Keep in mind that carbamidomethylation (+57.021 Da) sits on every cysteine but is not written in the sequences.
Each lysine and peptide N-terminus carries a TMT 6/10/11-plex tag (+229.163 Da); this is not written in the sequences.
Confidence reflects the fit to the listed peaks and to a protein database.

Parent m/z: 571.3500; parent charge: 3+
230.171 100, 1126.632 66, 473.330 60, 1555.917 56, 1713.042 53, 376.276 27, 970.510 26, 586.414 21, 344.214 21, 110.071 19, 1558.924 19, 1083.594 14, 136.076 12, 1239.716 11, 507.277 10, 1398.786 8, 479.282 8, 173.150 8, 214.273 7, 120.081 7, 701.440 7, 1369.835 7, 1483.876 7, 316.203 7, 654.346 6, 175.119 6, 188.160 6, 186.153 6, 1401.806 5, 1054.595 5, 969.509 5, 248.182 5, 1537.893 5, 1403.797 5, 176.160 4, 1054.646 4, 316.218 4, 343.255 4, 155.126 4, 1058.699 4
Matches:
* NYFKDLPK, 99%
Precursor error: +0.3 ppm
Bonds covered: 7 of 7
Protein match: Lanosterol synthase (LSS, P48449)
Position in protein: 62-69
Taxon: Homo sapiens
Observed mass: 1711.028 Da
Stretches of unproven order: none
Peak assignments:
376.276 → y1 +K
473.330 → y2 +P
586.414 → y3 +L
701.440 → y4 +D
1058.699 → y5 +K
344.214 → b1 +N
507.277 → b2 +Y
654.346 → b3 +F
1126.632 → b5 +KD
1239.716 → b6 +L
316.218 → a1
479.282 → a2
120.081 → Imm-F
136.076 → Imm-Y
230.171 → tag ion

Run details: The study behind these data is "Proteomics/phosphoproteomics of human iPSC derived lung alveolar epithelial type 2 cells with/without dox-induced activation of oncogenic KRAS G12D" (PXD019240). Sample species: Homo sapiens. Protease: trypsin. Acquired on Q Exactive HF-X. The peak lists were processed by MaxQuant, which moves fragments of known charge to their 1+ m/z.